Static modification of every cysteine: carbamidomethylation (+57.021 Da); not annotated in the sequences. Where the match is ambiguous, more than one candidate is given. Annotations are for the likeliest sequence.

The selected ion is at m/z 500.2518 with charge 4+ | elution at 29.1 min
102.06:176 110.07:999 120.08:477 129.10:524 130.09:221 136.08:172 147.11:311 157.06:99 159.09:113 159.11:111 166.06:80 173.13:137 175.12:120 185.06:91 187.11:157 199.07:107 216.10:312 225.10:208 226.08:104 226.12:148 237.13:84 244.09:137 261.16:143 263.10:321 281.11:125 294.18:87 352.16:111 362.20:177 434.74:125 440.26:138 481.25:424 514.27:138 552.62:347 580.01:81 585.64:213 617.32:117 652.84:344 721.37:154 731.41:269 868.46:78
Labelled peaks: 147.11 (y1 +K); 261.16 (y2 +N); 362.20 (y3 +T); 731.41 (y7); 868.46 (y8 +H); 434.74 (y8++); 617.32 (y11++ +AFF); 652.84 (y12++ +A); 721.37 (y13++ +H); 481.25 (y13+++); 514.27 (y14+++ +V); 552.62 (y15+++ +D); 585.64 (y16+++ +V); 244.09 (b2 +NE); 129.10 (y1-H2O); 130.09 (y1-NH3); 226.08 (b2-H2O); 216.10 (a2); 237.13 (internal VH); 352.16 (internal DVH); 102.06 (imm. E); 110.07 (imm. H); 120.08 (imm. F)
Top candidate: NEVDVHAAFFHGQALTNK
Match confidence: high
PTMs: none; Elemental formula: C89H132N26O27; Error: +1.3 ppm; Protein: Ceruloplasmin (CP, P00450); Position in protein: 290-307; Measured neutral mass: 1996.978 Da; Order not shown by the fragments: N1-E2, A8-F10, G12-L15

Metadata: The sample was sourced from Homo sapiens. Sample details: material: blood plasma. Dissociation method: HCD.